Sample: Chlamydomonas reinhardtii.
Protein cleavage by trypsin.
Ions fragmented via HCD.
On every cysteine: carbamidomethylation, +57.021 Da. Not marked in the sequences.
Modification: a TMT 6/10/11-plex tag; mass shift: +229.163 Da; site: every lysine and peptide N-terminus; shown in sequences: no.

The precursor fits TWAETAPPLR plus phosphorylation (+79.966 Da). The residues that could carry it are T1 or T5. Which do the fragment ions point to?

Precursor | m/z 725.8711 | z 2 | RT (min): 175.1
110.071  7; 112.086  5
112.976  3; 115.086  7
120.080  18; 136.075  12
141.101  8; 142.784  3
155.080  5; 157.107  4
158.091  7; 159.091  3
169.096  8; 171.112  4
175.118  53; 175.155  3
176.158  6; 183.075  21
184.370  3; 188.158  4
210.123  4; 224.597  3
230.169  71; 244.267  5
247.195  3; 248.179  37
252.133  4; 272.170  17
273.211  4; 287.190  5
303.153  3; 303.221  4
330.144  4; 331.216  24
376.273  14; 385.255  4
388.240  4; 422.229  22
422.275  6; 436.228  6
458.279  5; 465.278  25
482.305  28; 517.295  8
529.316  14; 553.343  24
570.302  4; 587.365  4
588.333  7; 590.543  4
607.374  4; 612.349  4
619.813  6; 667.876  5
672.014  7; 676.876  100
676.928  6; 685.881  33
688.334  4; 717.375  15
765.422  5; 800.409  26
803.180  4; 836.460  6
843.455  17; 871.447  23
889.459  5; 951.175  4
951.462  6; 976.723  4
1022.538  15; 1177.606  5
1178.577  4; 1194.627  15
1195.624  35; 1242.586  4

b1 at 331.216, b2 at 517.295 and b4 at 717.375 can be matched with the modification on T5, but not with it on T1. The modification resides on T5; written in full, TWAET(ph)APPLR.

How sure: 99%
Peak labels:
m/z 112.086: imm R-NH3
m/z 141.101: int. AP-CO
m/z 157.107: y1-H2O
m/z 158.091: y1-NH3
m/z 159.091: imm W
m/z 169.096: int. AP
m/z 175.118: y1
m/z 230.169: tag ion
m/z 303.221: a1
m/z 331.216: b1
m/z 385.255: y3
m/z 465.278: y4-NH3
m/z 482.305: y4
m/z 517.295: b2
m/z 553.343: y5
m/z 588.333: b3
m/z 676.876: precursor-H3PO4^2+
m/z 717.375: b4
m/z 765.422: y7-H3PO4
m/z 800.409: b5-H3PO4
m/z 836.460: y8-H3PO4
m/z 871.447: b6-H3PO4
m/z 1022.538: y9-H3PO4